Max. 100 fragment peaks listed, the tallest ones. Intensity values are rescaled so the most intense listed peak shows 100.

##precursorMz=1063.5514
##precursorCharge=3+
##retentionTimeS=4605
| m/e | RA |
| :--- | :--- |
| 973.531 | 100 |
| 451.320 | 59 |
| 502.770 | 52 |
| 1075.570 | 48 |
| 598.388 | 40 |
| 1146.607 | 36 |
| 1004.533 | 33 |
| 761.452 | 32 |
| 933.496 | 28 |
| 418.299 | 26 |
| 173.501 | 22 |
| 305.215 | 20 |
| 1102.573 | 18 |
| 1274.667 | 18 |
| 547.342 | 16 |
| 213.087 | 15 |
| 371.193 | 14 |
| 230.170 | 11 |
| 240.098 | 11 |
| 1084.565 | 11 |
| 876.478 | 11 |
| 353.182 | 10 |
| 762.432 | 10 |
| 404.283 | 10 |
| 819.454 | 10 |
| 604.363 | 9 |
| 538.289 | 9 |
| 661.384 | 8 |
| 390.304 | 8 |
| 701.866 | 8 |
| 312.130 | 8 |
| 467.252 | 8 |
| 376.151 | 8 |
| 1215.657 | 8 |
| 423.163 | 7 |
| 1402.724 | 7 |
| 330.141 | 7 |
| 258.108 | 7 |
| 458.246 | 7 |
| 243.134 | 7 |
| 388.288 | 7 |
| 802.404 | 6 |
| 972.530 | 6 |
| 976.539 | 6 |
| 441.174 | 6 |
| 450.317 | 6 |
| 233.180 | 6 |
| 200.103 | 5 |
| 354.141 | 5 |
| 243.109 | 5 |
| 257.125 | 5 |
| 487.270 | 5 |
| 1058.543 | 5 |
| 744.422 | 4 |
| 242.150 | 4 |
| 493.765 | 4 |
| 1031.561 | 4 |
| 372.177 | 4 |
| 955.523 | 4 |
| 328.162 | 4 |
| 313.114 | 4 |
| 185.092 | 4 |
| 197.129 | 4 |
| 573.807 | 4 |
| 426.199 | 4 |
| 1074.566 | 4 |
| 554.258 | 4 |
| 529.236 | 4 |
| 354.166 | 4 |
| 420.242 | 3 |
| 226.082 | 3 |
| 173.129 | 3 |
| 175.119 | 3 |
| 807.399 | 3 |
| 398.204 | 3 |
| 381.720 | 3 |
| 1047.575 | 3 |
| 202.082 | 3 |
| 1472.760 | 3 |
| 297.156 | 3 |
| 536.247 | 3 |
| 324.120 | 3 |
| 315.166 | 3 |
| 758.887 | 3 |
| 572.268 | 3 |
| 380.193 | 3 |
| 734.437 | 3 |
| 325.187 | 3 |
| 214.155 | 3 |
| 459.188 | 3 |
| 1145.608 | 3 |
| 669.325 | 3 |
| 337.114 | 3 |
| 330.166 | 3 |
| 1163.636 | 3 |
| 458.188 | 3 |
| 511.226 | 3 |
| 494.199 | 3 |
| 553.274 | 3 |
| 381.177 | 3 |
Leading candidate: [TMTpro]-IEGGTGNAAAQQNSLEQLEPDYFK[TMTpro]
Estimated probability: 0.99
Close rivals: none in contention
Chemical formula: C127[13C]14H220N32[15N]4O47
Error: +1.3 ppm
Share of listed intensity explained: 71%
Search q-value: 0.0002
Organism: Rattus norvegicus
Order not fixed by the main ion series: N13-L15, E16-Q17
Identified fragments: 973.531 = y5+, 451.320 = y1+, 1075.570 = b9+, 598.388 = y2+, 1146.607 = b10+, 1004.533 = b8+, 761.452 = y3+, 933.496 = b7+, 418.299 = b1+, 305.215 = cleaved tag, 1102.573 = y6+, 1274.667 = b11+, 547.342 = b2+, 213.087 = internal PD, 371.193 = internal LEQ, 240.098 = internal EQ-H2O, 1084.565 = y6-H2O+, 876.478 = y4+, 353.182 = internal LEQ-H2O, 762.432 = b5+, 819.454 = b6+, 604.363 = b3+, 661.384 = b4+, 390.304 = a1+, 312.130 = internal QNS-H2O, 376.151 = internal PDY, 1215.657 = y7+, 1402.724 = b12+, 330.141 = internal QNS, 258.108 = internal EQ, 243.134 = internal LE, 976.539 = a8+, 200.103 = internal AQ, 243.109 = internal QN, 257.125 = internal QQ, 487.270 = y5++, 1058.543 = b9-NH3+, 744.422 = b5-H2O+, 242.150 = internal QL, 955.523 = y5-H2O+, 328.162 = internal AQQ, 185.092 = internal PD-CO, 1047.575 = a9+, 202.082 = internal NS, 1472.760 = y9+, 297.156 = internal NSL-H2O, 315.166 = internal NSL, 734.437 = a5+, 214.155 = internal QL-CO, 330.166 = internal SLE

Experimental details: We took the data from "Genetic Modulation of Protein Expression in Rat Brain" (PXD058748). Sample: Rattus norvegicus. Experimental condition: material: whole brain. Peptides were produced with trypsin as the protease. Acquired on Orbitrap Fusion with HCD.